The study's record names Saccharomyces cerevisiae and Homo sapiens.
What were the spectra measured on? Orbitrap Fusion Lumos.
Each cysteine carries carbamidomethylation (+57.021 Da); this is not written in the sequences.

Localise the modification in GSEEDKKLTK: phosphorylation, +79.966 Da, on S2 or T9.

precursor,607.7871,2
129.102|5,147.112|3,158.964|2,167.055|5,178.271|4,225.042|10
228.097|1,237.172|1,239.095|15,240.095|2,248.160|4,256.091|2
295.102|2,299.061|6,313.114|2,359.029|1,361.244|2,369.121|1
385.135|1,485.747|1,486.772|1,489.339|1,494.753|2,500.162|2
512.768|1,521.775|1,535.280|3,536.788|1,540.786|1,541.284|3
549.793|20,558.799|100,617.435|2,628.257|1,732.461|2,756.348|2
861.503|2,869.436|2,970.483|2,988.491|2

It sits on S2: GS[Phospho]EEDKKLTK. ion(s): y2 at 248.160, y5 at 617.435 and y7 at 861.503 | fits: S2 | does not fit: T9.

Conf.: almost certain, 99%
Ions assigned: 129.102 = y1-H2O, 147.112 = y1, 248.160 = y2, 256.091 = b3-H3PO4, 361.244 = y3, 385.135 = b4-H3PO4, 485.747 = b9-H3PO4(2+), 486.772 = y8-H2O(2+), 489.339 = y4, 500.162 = b5-H3PO4, 558.799 = prec-H3PO4(2+), 617.435 = y5, 628.257 = b6-H3PO4, 732.461 = y6, 756.348 = b7-H3PO4, 861.503 = y7, 869.436 = b8-H3PO4, 970.483 = b9-H3PO4